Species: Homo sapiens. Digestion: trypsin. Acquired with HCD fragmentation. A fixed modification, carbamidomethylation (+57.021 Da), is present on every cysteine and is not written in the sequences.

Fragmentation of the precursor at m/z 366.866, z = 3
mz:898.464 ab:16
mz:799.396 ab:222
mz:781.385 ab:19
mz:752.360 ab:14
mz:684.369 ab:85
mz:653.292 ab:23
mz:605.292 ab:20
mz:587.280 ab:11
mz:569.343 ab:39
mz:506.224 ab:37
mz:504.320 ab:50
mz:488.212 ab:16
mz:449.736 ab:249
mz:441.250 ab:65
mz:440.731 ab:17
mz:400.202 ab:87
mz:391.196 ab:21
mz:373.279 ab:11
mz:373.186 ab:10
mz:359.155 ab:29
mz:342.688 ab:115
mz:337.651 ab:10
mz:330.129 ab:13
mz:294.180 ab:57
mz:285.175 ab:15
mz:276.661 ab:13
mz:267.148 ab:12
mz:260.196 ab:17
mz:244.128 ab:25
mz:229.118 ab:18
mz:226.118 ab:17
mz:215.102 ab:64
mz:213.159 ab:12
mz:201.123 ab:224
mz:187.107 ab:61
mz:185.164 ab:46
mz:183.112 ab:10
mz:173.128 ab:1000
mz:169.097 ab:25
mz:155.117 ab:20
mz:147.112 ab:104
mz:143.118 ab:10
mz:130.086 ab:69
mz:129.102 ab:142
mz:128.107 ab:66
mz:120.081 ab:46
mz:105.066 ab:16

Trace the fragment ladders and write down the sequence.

Precursor m/z 366.866 at 3+ works out to 1097.576 Da neutral mass.

y ladder (C-terminus first), start = water + proton (19.018):
y1 147.112: +128.094 = K
y2 294.180: +147.068 = F
y3 441.250: +147.070 = F
y4 569.343: +128.093 = K
y5 684.369: +115.026 = D
y6 799.396: +115.027 = D
y7 898.464: +99.068 = V
Delta (MH+ - last y): 200.12 = a gap, perhaps L/I + S, or T + V

Putting the steps together: [gap 200.12]VDDKFFK. This is not a full sequence.

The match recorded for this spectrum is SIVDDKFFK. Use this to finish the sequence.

SI accounts for the 200.12 gap (calc. 200.116).
Its calculated mass is 1097.576 Da, and the precursor gives 1097.576.

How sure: 0.99
Interpreted peaks: 173.128 a_2, 449.736 y_7++, 201.123 b_2, 799.396 y_6, 129.102 y_1-H2O, 342.688 y_5++, 147.112 y_1, 400.202 y_6++, 684.369 y_5, 130.086 y_1-NH3, 441.250 y_3, 215.102 internal VD, 187.107 internal VD-CO, 294.180 y_2, 185.164 internal IV-CO, 120.081 immonium F, 569.343 y_4, 506.224 internal DDKF, 359.155 internal DDK, 244.128 internal DK, 391.196 y_6-H2O++, 781.385 y_6-H2O, 440.731 y_7-H2O++, 898.464 y_7, 285.175 y_4++, 276.661 y_4-NH3++, 330.129 internal VDD, 213.159 internal IV, 183.112 b_2-H2O